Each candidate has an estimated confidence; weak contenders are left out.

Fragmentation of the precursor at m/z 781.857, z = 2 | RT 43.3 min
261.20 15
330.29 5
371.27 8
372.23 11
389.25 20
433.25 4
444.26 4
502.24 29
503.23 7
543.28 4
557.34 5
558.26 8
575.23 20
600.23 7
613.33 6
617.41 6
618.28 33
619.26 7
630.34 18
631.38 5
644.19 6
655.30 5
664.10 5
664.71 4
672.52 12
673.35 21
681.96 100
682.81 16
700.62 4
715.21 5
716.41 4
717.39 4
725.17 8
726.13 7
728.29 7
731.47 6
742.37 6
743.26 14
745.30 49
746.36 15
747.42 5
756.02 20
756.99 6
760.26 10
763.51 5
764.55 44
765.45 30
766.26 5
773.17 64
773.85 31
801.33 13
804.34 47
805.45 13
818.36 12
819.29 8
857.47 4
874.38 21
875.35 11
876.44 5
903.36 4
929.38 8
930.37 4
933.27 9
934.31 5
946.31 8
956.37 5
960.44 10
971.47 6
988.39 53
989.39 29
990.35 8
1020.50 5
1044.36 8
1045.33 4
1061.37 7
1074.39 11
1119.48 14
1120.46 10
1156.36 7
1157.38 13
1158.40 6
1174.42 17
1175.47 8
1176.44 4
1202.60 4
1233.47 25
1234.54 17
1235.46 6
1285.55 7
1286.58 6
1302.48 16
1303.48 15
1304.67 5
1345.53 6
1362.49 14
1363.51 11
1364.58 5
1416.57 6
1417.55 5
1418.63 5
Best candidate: TVENMNEDQLQNK
P(correct): 0.99
Molecular formula: C62H103N19O26S; Calculated monoisotopic mass: 1561.7042 Da; Matched intensity: 62%; Backbone bonds with an ion: 11 of 12; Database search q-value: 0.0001; Observed mass: 1561.699 Da; Order not shown by the fragments: T1-V2
Identified fragments:
261.20 y(2)
389.25 y(3)
502.24 y(4)
630.34 y(5)
745.30 y(6)
874.38 y(7)
988.39 y(8)
1119.48 y(9)
1233.47 y(10)
1362.49 y(11)
681.96 y(11)++
444.26 b(4)
575.23 b(5)
818.36 b(7)
933.27 b(8)
1061.37 b(9)
1174.42 b(10)
1302.48 b(11)
1416.57 b(12)
372.23 y(3)-NH3
613.33 y(5)-NH3
728.29 y(6)-NH3
971.47 y(8)-NH3
1345.53 y(11)-NH3
558.26 b(5)-NH3
801.33 b(7)-NH3
1044.36 b(9)-NH3
1156.36 b(10)-H2O
1157.38 b(10)-NH3
1285.55 b(11)-NH3
773.17 p-H2O++
773.85 p-NH3++
503.23 y(4) isotope
631.38 y(5) isotope
746.36 y(6) isotope
819.29 b(7) isotope
875.35 y(7) isotope
934.31 b(8) isotope
989.39 y(8) isotope
1045.33 b(9)-NH3 isotope
1120.46 y(9) isotope
1158.40 b(10)-NH3 isotope
1175.47 b(10) isotope
1234.54 y(10) isotope
1286.58 b(11)-NH3 isotope
1303.48 b(11) isotope
1363.51 y(11) isotope
1417.55 b(12) isotope

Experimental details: Sample origin: Magallana gigas. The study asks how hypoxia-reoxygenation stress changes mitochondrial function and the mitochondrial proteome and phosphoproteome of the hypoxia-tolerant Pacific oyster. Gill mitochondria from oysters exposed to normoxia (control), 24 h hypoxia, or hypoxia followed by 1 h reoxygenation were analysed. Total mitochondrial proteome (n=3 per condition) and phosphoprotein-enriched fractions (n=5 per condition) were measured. Conditions of this sample: material: gill mitochondria; extract: phosphoprotein-enriched mitochondrial proteins. Digestion protease: trypsin. Fragmentation: CID. Expect fragment mass errors of up to 0.5 m/z.